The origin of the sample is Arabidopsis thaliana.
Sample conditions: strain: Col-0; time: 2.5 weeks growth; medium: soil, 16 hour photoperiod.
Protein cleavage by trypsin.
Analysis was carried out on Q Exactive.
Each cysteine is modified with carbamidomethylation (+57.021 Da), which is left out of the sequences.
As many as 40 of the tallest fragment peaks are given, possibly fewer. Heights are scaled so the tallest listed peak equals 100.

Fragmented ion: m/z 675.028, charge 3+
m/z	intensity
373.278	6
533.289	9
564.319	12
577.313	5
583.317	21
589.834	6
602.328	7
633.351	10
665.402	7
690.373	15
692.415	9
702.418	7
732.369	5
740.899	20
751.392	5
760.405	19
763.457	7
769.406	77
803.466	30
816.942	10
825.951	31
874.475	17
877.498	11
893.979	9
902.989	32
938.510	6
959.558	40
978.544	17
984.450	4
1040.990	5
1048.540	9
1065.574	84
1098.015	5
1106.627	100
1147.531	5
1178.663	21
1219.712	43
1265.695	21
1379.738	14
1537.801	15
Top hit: FAGPLGTNSISTNAKFEIR, 99%
Mods: none
Formula: C90H143N25O28
Backbone bonds with an ion: 15 of 18
Neutral mass: 2022.062 Da
Interpreted peaks:
| m/z | ion |
|---|---|
| 533.289 | y9++ |
| 564.319 | y4 |
| 583.317 | y16+++ |
| 589.834 | y10++ |
| 602.328 | y17+++ |
| 633.351 | y11++ |
| 690.373 | y12++ |
| 692.415 | y5 |
| 740.899 | y13++ |
| 760.405 | y14-H2O++ |
| 763.457 | y6 |
| 769.406 | y14++ |
| 816.942 | y15-H2O++ |
| 825.951 | y15++ |
| 874.475 | y16++ |
| 877.498 | y7 |
| 893.979 | y17-H2O++ |
| 902.989 | y17++ |
| 938.510 | y18++ |
| 978.544 | y8 |
| 1065.574 | y9 |
| 1178.663 | y10 |
| 1265.695 | y11 |
| 1379.738 | y12 |
| 1537.801 | y14 |